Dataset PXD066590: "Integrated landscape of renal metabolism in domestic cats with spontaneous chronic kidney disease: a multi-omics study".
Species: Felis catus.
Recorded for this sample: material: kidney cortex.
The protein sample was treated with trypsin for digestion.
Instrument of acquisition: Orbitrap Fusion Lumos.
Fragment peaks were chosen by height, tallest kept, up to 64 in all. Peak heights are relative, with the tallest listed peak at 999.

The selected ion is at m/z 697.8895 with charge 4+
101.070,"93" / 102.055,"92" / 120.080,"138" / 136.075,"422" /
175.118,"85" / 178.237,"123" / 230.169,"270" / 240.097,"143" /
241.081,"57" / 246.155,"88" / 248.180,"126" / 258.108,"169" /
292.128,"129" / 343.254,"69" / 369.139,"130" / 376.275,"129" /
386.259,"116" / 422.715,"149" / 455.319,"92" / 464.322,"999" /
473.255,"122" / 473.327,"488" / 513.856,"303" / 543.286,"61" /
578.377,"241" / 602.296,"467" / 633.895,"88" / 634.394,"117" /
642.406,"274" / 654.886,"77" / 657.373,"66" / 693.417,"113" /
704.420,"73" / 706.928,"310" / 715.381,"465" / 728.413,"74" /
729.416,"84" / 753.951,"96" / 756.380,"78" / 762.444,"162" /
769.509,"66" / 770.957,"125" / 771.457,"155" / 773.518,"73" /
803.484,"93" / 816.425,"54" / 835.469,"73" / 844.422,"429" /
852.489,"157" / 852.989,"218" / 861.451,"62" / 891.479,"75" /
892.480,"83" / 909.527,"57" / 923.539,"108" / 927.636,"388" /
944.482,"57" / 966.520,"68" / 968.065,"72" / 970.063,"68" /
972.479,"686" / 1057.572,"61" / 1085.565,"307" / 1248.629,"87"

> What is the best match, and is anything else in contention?
(tmt)-NEELEQLYQEQEVPK(tmt)PK(tmt)
Estimated confidence: very high, 99%

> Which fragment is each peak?
464.322 y4++, 972.479 b6, 473.327 y2, 602.296 b3, 715.381 b4, 844.422 b5, 136.075 imm(Y), 927.636 y4, 706.928 y8++, 1085.565 b7, 513.856 y5++, 642.406 y7++, 230.169 tag ion, 578.377 y6++, 852.989 y10++ 13C, 258.108 internal-EQ, 762.444 y9-NH3++, 852.489 y10++, 771.457 y9++ 13C, 240.097 internal-EQ-H2O, 376.275 y1, 292.128 internal-YQ, 770.957 y9++, 473.255 b2, 634.394 y7-NH3++ 13C, 101.070 imm(Q), 102.055 imm(E), 455.319 y2-H2O, 633.895 y7-NH3++, 1248.629 b8, 1057.572 a7, 944.482 a6, 816.425 a5